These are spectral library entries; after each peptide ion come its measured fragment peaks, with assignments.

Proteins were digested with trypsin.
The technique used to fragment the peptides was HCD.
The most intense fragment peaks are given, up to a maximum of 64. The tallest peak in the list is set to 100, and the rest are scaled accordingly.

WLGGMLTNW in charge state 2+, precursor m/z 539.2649
104.053 <15> "imm. M"
110.071 <3>
120.081 <7>
129.102 <3>
130.065 <29>
132.081 <12>
136.076 <5>
144.081 <5>
146.060 <8>
159.092 <95> "imm. W"
170.060 <12>
187.087 <9> "y1-H2O"
188.071 <100>
200.143 <12>
205.097 <32> "y1"
215.139 <5>
216.098 <10>
227.155 <7>
227.276 <4>
228.134 <5> "int. LGG"
243.076 <3>
245.131 <3>
246.091 <11> "int. GGM"
255.149 <27>
256.108 <3>
260.103 <5>
272.176 <46> "a2"
273.135 <4>
283.144 <6>
283.176 <7>
284.103 <11>
285.087 <13>
300.171 <10> "b2"
301.130 <5> "y2-H2O"
302.114 <22> "y2-NH3"
303.153 <3>
311.171 <4> "int. LTN-H2O"
314.153 <3>
319.140 <12> "y2"
329.128 <3>
329.181 <3> "int. LTN"
331.180 <7>
338.186 <4>
359.175 <11> "int. LGGM"
385.151 <6>
397.187 <4>
403.162 <8> "y3-NH3"
414.214 <7> "b4"
427.238 <3>
442.212 <5>
444.263 <4>
460.223 <4> "int. MLTN"
469.256 <7>
500.233 <7>
517.260 <8> "a5"
528.227 <3>
545.254 <10> "b5"
613.316 <6>
628.292 <4>
658.338 <3> "b6"
717.341 <4>
743.317 <4>
761.329 <9> "y7-NH3"
830.423 <3>
Match confidence: secure

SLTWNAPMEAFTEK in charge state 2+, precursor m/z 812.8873
101.071 <4>
110.071 <30>
120.081 <16> "imm. F"
129.066 <5>
129.102 <11> "y1-H2O"
130.065 <5>
130.086 <4> "y1-NH3"
132.081 <4>
136.076 <10>
147.113 <10> "y1"
159.092 <46> "imm. W"
171.150 <8>
173.129 <44> "a2"
175.119 <5>
187.087 <6>
195.088 <4>
199.145 <5>
201.124 <31> "b2"
215.139 <4> "int. LT"
217.137 <4>
227.276 <15>
229.101 <4> "int. PM"
251.151 <4>
258.146 <7> "y2-H2O"
260.139 <22> "int. TW-CO"
270.124 <5> "int. TW-H2O"
276.156 <4> "y2"
284.103 <6>
284.161 <10> "b3-H2O"
288.134 <26> "int. TW"
301.130 <9> "int. WN"
302.171 <20> "b3"
358.144 <13> "int. PME"
372.166 <5> "int. WNA"
377.204 <15> "y3"
402.177 <10> "int. TWN"
429.180 <18> "int. APME"
442.245 <6>
470.241 <10> "b4-H2O"
473.214 <6> "int. TWNA"
476.726 <4> "y8(2+)"
524.273 <18> "y4"
539.261 <5>
548.253 <4>
567.256 <5>
576.250 <7> "int. PMEAF"
584.283 <5> "b5-H2O"
585.266 <4> "b5-NH3"
595.310 <20> "y5"
638.294 <4>
659.287 <5>
673.332 <4> "b6"
724.352 <11> "y6"
788.330 <5>
806.339 <6>
855.394 <7> "y7"
934.434 <7> "y8-H2O"
952.445 <100> "y8"
1005.468 <4> "y9-H2O"
1023.481 <43> "y9"
1120.502 <8> "y10-NH3"
1137.525 <40> "y10"
1323.602 <10> "y11"
1424.645 <7> "y12"
Match confidence: secure

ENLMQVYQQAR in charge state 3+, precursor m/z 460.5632
101.071 <21> "imm. Q"
102.055 <4> "a1"
104.053 <9> "imm. M"
115.087 <2>
116.070 <2>
119.049 <4>
129.066 <4>
136.076 <100> "imm. Y"
147.044 <2>
149.075 <2>
158.093 <5> "y1-NH3"
169.134 <2>
175.119 <16> "y1"
181.061 <4>
181.097 <4>
182.129 <2>
183.113 <6>
200.140 <5> "int. NL-CO"
217.137 <3>
226.083 <9> "b2-H2O"
227.271 <3>
228.135 <3> "int. NL"
229.130 <5> "y2-NH3"
235.145 <2>
239.114 <2>
240.098 <5>
242.635 <3>
243.081 <2>
244.093 <17> "b2"
246.157 <10> "y2"
257.125 <2> "int. QQ"
260.107 <11> "int. MQ"
292.129 <4> "int. YQ"
294.145 <4>
311.136 <2>
311.171 <9>
314.154 <2>
339.166 <18> "b3-H2O"
357.177 <24> "b3"
359.176 <2> "int. NLM"
373.191 <3> "int. LMQ"
374.215 <24> "y3"
377.183 <6>
394.210 <8>
395.193 <5>
437.731 <2>
467.237 <2>
468.219 <2>
470.207 <7> "b4-H2O"
484.264 <5> "y4-H2O"
485.247 <18> "y4-NH3"
488.218 <6> "b4"
502.274 <47> "y4"
505.245 <3>
567.280 <2>
599.253 <2> "b5-NH3"
616.276 <4> "b5"
630.301 <3>
648.311 <5> "y5-NH3"
665.337 <44> "y5"
715.348 <2> "b6"
764.405 <10> "y6"
875.440 <2> "y7-NH3"
892.462 <3> "y7"
Match confidence: secure

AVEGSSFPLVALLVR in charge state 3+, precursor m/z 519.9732
102.055 <20> "imm. E"
104.053 <10>
110.071 <6>
112.087 <6> "imm. R-NH3"
115.086 <10>
120.081 <89> "imm. F"
129.102 <10>
136.076 <11>
143.118 <100> "a2"
147.113 <10>
155.303 <6>
157.134 <11>
158.093 <31> "y1-NH3"
171.113 <48> "b2"
173.129 <25>
175.119 <69> "y1"
183.149 <28> "int. PL-CO"
187.072 <7> "int. EG"
199.180 <11>
201.123 <19>
207.113 <5>
211.144 <26> "int. PL"
213.160 <7> "int. LV"
213.814 <5>
215.114 <13>
227.265 <9>
227.280 <45>
232.141 <23>
258.144 <7>
274.187 <15> "y2"
284.198 <8> "int. LVA"
302.146 <67>
304.389 <6>
310.212 <9> "int. PLV"
325.113 <10>
343.124 <8>
370.245 <6> "y3-NH3"
381.247 <5> "int. PLVA"
387.271 <31> "y3"
440.802 <11> "y8(2+)"
446.237 <11>
460.266 <6>
471.640 <5>
478.269 <6>
480.214 <5>
489.279 <11>
490.193 <8>
500.357 <34> "y4"
501.279 <13>
503.265 <24>
513.233 <11> "b6-H2O"
528.128 <5>
531.242 <7> "b6"
559.321 <11>
571.393 <96> "y5"
571.444 <10>
605.318 <7>
632.307 <11>
660.299 <15> "b7-H2O"
670.461 <87> "y6"
678.310 <11> "b7"
783.543 <31> "y7"
880.598 <87> "y8"
1027.665 <8> "y9"
Match confidence: probable